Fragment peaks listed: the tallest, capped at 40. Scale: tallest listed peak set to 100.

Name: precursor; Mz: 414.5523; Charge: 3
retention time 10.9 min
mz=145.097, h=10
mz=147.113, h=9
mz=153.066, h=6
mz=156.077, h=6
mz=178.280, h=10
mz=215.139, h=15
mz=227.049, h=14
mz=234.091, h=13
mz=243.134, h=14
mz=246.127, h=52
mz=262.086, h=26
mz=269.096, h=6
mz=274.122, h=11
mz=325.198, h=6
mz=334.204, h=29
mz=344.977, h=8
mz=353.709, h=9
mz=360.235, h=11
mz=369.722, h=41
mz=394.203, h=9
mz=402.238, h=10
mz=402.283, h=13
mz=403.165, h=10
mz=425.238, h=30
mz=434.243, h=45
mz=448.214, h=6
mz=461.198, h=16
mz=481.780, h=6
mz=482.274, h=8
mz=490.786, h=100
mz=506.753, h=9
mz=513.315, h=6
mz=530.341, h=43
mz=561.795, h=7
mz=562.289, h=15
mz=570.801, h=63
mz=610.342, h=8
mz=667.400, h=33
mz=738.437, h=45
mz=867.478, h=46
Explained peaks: 147.113 -> y(1) | 402.283 -> y(3) | 530.341 -> y(4) | 667.400 -> y(5) | 334.204 -> y(5)++ | 738.437 -> y(6) | 369.722 -> y(6)++ | 867.478 -> y(7) | 434.243 -> y(7)++ | 490.786 -> y(8)++ | 570.801 -> y(9)++ | 262.086 -> b(2) | 513.315 -> y(4)-NH3 | 425.238 -> y(7)-H2O++ | 481.780 -> y(8)-H2O++ | 482.274 -> y(8)-NH3++ | 561.795 -> y(9)-H2O++ | 562.289 -> y(9)-NH3++ | 234.091 -> a(2) | 215.139 -> internal-IE-CO | 243.134 -> internal-IE | 246.127 -> internal-C[+57.0215]I-CO | 274.122 -> internal-C[+57.0215]I | 403.165 -> internal-C[+57.0215]IE
Proposed sequence: TC[+57.0215]IEAHQRVK
Estimated confidence: 99%
Chemical formula: C51H88N18O16S; Monoisotopic mass: 1240.6346 Da; Error: +0.3 ppm; Share of listed intensity explained: 82%; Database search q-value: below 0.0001; Precursor neutral mass: 1240.635 Da; Residues whose order the peaks leave open: R8-V9

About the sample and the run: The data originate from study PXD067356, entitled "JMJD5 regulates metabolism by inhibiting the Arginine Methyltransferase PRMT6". The study's record names Homo sapiens and Mus musculus. PAC digest on HILIC beads (KingFisher) with trypsin; nanoLC on 25 cm Aurora C18 column, 70 min gradient; Orbitrap Fusion Lumos, DIA mode (45 windows). The sample: genotype: JMJD5 catalytically dead mutant. The digest was prepared with trypsin. Acquisition details: instrument Orbitrap Fusion Lumos, fragmentation HCD.